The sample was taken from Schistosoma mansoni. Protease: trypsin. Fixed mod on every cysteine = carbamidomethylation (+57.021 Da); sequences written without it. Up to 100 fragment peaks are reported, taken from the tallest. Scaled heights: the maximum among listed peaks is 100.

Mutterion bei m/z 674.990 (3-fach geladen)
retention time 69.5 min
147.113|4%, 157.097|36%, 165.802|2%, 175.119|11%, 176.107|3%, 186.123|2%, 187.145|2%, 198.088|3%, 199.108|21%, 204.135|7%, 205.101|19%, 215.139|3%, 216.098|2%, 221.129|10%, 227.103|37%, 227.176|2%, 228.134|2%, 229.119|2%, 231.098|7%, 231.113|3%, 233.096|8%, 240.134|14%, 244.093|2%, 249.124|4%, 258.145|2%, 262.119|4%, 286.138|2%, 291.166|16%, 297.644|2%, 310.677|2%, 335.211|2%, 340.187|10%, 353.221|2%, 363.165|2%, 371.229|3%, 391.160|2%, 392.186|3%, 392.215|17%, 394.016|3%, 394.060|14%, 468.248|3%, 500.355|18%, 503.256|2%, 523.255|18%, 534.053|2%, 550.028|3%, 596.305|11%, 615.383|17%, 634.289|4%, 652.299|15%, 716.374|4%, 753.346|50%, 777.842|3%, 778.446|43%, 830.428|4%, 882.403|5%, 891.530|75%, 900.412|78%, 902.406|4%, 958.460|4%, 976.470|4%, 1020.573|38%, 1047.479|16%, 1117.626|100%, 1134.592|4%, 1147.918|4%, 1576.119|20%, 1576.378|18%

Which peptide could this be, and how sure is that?
EKIDGAFNTFFTEMTSGK 99%

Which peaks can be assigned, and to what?
y1 147.11; y2-H2O 186.12; y2 204.14; b2-H2O 240.13; DGA internal 244.09; b2 258.15; IDG internal 286.14; y3 291.17; b3-H2O 353.22; FNT internal 363.17; b3 371.23; DGAF internal 391.16; y4 392.22; b4-H2O 468.25; y5 523.26; b6-H2O 596.31; y6-H2O 634.29; y6 652.30; y7 753.35; y8-H2O 882.40; y8 900.41; b9-H2O 958.46; b9 976.47; y9 1047.48
Likely co-fragmented peptide: TMPELYDLVLR/2 at m/z 675.36, with y1 175.12; b2 233.10; y4 500.36; y5 615.38; y6 778.45; y7 891.53; y8 1020.57; y9 1117.63